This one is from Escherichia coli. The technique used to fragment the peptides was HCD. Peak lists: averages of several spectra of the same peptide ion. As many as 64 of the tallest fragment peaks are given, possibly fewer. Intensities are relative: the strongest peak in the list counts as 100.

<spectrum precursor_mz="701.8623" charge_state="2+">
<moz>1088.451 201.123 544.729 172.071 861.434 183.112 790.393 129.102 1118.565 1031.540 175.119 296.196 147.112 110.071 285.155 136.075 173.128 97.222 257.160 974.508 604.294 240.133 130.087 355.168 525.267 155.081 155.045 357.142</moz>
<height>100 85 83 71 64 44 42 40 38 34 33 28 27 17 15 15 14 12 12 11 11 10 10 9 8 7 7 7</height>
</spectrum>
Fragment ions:
- 147.112: y1 +K
- 604.294: y5
- 790.393: y7 +SV
- 861.434: y8 +A
- 974.508: y9 +I
- 1031.540: y10 +G
- 1118.565: y11 +S
- 172.071: b2 +GN
- 285.155: b3 +I
- 129.102: y1-H2O
- 130.087: y1-NH3
- 155.045: b2-NH3
- 525.267: b6-NH3
- 257.160: a3
- 173.128: IS-CO internal
- 183.112: IS-H2O internal
- 201.123: IS internal
Top candidate: GNISGIASVDDQVK
Reliability: 99%
Could also be: none in contention
Modified residues: none
Calculated monoisotopic mass: 1401.7100 Da
Intensity explained: 62%
Organism: Escherichia coli
Stretches of unproven order: G1-N2, S8-V9, D10-V13